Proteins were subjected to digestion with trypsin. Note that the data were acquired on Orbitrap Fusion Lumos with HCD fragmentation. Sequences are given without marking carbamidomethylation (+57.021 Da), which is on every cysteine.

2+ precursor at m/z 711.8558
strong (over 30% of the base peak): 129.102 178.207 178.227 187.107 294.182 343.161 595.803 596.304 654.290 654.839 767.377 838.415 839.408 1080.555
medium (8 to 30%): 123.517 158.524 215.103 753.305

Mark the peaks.
294.182 (y(2) +FK) | 654.290 (y(5) +CAE) | 767.377 (y(6) +L) | 838.415 (y(7) +A) | 1080.555 (y(8) +K[GG]) | 215.103 (b(2) +DV) | 343.161 (b(3) +Q) | 129.102 (y(1)-H2O) | 595.803 (y(9)-H2O 2+) | 187.107 (a(2))

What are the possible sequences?
DVQK[GG]ALCAEFK (high)